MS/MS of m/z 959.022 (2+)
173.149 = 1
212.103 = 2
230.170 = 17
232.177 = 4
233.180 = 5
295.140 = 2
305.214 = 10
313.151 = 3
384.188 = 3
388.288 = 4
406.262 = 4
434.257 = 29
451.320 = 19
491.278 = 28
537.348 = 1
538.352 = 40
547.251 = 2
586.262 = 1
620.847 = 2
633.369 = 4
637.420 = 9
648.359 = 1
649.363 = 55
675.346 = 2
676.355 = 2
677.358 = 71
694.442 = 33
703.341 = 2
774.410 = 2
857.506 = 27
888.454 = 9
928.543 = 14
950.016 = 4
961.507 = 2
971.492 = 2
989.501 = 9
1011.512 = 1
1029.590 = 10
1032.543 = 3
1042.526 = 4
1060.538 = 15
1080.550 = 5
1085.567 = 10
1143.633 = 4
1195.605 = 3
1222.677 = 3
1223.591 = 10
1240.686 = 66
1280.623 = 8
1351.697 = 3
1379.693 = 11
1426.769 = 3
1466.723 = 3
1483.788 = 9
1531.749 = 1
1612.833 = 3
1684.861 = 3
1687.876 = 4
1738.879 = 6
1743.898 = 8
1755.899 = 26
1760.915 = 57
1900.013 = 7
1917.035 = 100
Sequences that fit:
- (tmtpro)-EGWPNTAYGVSK(tmtpro) (prob. 0.99)
Matched intensity: 78%; Backbone bonds with an ion: 11 of 11; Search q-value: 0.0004; Species: Python bivittatus
Peak annotations:
* 212.10 = internal PN
* 295.14 = internal PNT-H2O
* 305.21 = tag ion
* 313.15 = internal PNT
* 384.19 = internal PNTA
* 406.26 = a1
* 434.26 = b1
* 451.32 = y1
* 491.28 = b2
* 538.35 = y2
* 547.25 = internal PNTAY
* 620.85 = y9²⁺
* 637.42 = y3
* 649.36 = a3
* 677.36 = b3
* 694.44 = y4
* 774.41 = b4
* 857.51 = y5
* 888.45 = b5
* 928.54 = y6
* 950.02 = p-H2O²⁺
* 961.51 = a6
* 971.49 = b6-H2O
* 989.50 = b6
* 1029.59 = y7
* 1032.54 = a7
* 1042.53 = b7-H2O
* 1060.54 = b7
* 1143.63 = y8
* 1195.61 = a8
* 1222.68 = y9-H2O
* 1223.59 = b8
* 1240.69 = y9
* 1280.62 = b9
* 1351.70 = a10
* 1379.69 = b10
* 1426.77 = y10
* 1466.72 = b11
* 1483.79 = y11
* 1917.04 = p

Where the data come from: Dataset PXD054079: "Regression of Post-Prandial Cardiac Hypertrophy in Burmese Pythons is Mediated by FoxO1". In terms of species, the sample is from Python bivittatus. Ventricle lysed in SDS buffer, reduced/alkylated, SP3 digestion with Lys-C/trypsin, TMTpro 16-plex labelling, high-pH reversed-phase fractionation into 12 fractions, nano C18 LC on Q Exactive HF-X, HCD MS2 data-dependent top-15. The protease used was trypsin. Spectra were acquired on Q Exactive HF-X. Where isotope peaks gave a fragment's charge, it was converted to its singly charged m/z.